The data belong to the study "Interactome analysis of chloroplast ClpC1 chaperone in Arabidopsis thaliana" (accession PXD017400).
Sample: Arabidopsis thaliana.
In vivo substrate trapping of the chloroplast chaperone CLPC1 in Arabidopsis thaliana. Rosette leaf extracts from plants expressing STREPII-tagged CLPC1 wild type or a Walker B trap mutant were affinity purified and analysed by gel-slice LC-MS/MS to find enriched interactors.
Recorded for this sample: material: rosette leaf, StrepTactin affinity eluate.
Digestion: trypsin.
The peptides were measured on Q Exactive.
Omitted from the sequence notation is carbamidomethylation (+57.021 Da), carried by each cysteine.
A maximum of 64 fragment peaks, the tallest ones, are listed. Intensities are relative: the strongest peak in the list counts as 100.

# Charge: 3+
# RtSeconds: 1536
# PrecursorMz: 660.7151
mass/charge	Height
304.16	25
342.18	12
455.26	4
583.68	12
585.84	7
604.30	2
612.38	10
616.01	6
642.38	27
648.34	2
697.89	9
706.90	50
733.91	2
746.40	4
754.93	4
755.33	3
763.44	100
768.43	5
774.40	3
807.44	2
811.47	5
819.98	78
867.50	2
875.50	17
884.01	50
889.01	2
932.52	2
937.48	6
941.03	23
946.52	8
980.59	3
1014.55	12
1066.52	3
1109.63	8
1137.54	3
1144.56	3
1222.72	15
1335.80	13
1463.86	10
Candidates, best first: {"VNQLIEIRPGIVTKDER": 0.99}
PTMs: none
Theoretical neutral mass: 1979.1164 Da
Error: +3.6 ppm
Matched intensity: 75%
Observed mass: 1979.123 Da
Order not shown by the fragments: R8-V12, T13-D15, E16-R17
Assignments:
y2 304.16
y5 648.34
y10^2 585.84
y11^2 642.38
y12^2 706.90
y13^2 763.44
y14^2 819.98
y15^2 884.01
y16^2 941.03
b3 342.18
b4 455.26
y12-H2O^2 697.89
y13-NH3^2 754.93
y14-NH3^2 811.47
y15-NH3^2 875.50
y16-NH3^2 932.52